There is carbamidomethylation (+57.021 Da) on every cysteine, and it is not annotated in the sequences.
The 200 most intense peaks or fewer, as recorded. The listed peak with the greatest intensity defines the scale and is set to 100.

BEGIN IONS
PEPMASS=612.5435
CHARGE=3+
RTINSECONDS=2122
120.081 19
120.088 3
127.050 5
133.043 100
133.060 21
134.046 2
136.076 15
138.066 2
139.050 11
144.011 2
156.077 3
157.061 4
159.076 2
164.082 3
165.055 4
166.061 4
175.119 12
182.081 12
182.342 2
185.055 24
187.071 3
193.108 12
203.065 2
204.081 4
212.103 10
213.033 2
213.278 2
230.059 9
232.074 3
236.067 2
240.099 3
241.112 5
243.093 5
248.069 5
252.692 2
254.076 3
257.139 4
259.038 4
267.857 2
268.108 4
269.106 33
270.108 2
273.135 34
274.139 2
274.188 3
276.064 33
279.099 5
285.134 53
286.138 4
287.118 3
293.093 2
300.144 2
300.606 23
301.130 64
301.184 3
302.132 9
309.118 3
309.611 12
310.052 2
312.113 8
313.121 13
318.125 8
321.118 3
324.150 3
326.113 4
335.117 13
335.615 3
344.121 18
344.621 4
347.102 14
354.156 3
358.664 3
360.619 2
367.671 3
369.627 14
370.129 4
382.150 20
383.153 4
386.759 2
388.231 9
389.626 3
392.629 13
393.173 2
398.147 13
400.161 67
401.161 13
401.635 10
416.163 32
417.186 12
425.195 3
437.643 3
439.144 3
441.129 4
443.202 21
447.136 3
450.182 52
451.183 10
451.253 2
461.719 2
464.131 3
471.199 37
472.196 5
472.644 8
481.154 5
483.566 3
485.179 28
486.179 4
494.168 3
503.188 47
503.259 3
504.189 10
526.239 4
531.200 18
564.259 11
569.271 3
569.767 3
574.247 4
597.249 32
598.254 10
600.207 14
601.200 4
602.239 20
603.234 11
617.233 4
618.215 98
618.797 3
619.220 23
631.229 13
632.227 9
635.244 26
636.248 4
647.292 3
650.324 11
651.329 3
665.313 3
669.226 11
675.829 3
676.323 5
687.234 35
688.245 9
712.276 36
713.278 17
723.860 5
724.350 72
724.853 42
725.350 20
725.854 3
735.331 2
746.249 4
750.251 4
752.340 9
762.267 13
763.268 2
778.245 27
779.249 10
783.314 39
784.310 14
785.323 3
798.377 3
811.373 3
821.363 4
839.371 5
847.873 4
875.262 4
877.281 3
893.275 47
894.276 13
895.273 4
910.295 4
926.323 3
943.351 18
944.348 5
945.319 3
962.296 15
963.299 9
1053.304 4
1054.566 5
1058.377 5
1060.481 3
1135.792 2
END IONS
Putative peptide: HYDSDCDCADFHMY
Confidence: confident
Elemental formula: C76H98N20O28S3; Monoisotopic mass: 1834.6022 Da; Protein match: Gamma-crystallin S (CRYGS, P06504); Species: Bos taurus; Measured neutral mass: 1834.609 Da; Termini: one end was not made by the enzyme
Peak identities: 120.081 (Imm-F), 133.043 (Imm-C(cam)), 134.046 (Imm-C(cam) iso1), 136.076 (Imm-Y), 159.076 (internal AD-CO), 182.081 (y1), 185.055 (internal DS-H2O), 187.071 (internal AD), 203.065 (internal DS), 204.081 (internal CA-CO), 232.074 (internal CA), 241.112 (internal HM-CO), 243.093 (b4-H2O²⁺), 248.069 (internal DC-CO), 257.139 (internal FH-CO), 269.106 (internal HM), 270.108 (internal HM iso1), 273.135 (a2), 274.139 (a2 iso1), 276.064 (internal DC), 279.099 (internal YD), 285.134 (internal FH), 286.138 (internal FH iso1), 300.606 (b5-H2O²⁺), 301.130 (b2), 302.132 (b2 iso1), 309.611 (b5²⁺), 313.121 (y2), 347.102 (internal DCA), 389.626 (b6²⁺), 398.147 (b3-H2O), 400.161 (internal DFH), 401.161 (internal DFH iso1), 447.136 (b7²⁺), 450.182 (y3), 451.183 (y3 iso1), 471.199 (internal ADFH), 481.154 (internal YDSD), 485.179 (b4-H2O), 486.179 (b4-H2O iso1), 494.168 (internal CADF), 503.188 (b4), 504.189 (b4 iso1), 531.200 (internal DFHM), 597.249 (y4), 598.254 (y4 iso1), 600.207 (b5-H2O), 618.215 (b5), 619.220 (b5 iso1), 712.276 (y5), 713.278 (y5 iso1), 750.251 (a6), 778.245 (b6), 779.249 (b6 iso1), 783.314 (y6), 784.310 (y6 iso1), 875.262 (b7-H2O), 893.275 (b7), 894.276 (b7 iso1), 895.273 (b7 iso2), 943.351 (y7), 944.348 (y7 iso1), 1053.304 (b8), 1058.377 (y8)

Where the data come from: In terms of species, the sample is from Bos taurus. The sample: material: lens cortex (laser capture microdissected). Enzymatic digestion was performed using trypsin. MS/MS on Q Exactive Plus, fragmentation by HCD.